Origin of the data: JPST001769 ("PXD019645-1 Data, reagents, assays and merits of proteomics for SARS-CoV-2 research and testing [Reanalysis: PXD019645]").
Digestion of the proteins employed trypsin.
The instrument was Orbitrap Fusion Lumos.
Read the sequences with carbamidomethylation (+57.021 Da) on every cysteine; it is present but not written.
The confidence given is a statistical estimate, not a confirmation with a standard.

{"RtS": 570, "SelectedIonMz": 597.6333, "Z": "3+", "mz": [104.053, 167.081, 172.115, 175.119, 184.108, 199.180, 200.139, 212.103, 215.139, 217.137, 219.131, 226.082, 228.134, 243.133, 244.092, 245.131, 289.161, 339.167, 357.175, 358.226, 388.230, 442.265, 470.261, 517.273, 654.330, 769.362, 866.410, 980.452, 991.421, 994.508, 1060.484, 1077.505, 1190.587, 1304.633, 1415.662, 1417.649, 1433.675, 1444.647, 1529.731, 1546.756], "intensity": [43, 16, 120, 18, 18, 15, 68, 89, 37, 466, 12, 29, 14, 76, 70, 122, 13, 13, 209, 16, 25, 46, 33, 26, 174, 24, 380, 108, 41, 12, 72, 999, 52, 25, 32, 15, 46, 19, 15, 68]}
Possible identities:
* MILENIPNPDHEVNR [0.99]
Modifications: none
Chemical formula: C76H123N23O25S
Calculated mass: 1789.8781 Da
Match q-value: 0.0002
Neutral mass: 1789.878 Da
Ions assigned: 1077.505 y9, 217.137 a2, 866.410 y7, 357.175 int LEN, 654.330 y5, 245.131 b2, 980.452 y8, 212.103 int PN, 243.133 int LE, 1060.484 y9-NH3, 244.092 int EN, 1546.756 y13, 200.139 int NI-CO, 1190.587 y10, 1433.675 y12, 104.053 immonium M, 215.139 int LE-CO, 470.261 int ILEN, 1415.662 y12-H2O, 226.082 int EN-H2O, 517.273 y4, 1304.633 y11, 388.230 y3, 769.362 y6, 184.108 int PN-CO, 175.119 y1, 1529.731 y13-NH3, 228.134 int NI, 289.161 y2, 339.167 int LEN-H2O